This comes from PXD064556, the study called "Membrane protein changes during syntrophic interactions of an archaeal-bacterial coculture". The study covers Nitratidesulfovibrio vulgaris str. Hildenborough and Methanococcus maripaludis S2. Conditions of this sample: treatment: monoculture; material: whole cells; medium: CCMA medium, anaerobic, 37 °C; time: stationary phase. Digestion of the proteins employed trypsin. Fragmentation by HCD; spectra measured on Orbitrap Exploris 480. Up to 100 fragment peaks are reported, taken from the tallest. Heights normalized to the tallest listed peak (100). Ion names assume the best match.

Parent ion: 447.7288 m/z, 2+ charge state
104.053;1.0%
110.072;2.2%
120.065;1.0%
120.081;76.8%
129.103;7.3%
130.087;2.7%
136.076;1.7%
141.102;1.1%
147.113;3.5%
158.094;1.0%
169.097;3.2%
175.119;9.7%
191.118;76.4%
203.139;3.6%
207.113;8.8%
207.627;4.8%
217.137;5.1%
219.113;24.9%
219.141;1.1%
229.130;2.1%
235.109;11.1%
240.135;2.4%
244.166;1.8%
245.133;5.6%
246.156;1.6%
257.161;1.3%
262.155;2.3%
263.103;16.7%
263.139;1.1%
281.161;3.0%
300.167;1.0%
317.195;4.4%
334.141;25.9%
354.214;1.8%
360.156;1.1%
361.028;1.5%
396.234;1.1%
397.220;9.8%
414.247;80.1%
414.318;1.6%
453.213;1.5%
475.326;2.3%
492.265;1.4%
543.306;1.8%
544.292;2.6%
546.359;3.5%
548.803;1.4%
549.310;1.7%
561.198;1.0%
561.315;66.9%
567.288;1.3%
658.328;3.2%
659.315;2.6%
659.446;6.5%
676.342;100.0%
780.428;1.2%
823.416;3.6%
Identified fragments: {"175.119": "y1 +R", "246.156": "y2 +A", "317.195": "y3 +A", "414.247": "y4 +P", "207.627": "y4++", "561.315": "y5 +F", "281.161": "y5++", "676.342": "y6 +D", "823.416": "y7 +F", "219.113": "b2 +AF", "334.141": "b3 +D", "158.094": "y1-NH3", "229.130": "y2-NH3", "300.167": "y3-NH3", "396.234": "y4-H2O", "397.220": "y4-NH3", "544.292": "y5-NH3", "658.328": "y6-H2O", "659.315": "y6-NH3", "191.118": "a2", "141.102": "int PA-CO", "169.097": "int PA", "235.109": "int FD-CO", "240.135": "int PAA", "263.103": "int FD", "360.156": "int DFP", "120.081": "imm(F)"}
Match: AFDFPAAR, 0.99
Formula: C42H59N11O11
Monoisotopic mass: 893.4396 Da
Cleavages seen: 7 of 7
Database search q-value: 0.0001
Species: Methanococcus maripaludis
Observed mass: 893.443 Da
Residues the ladder does not order: none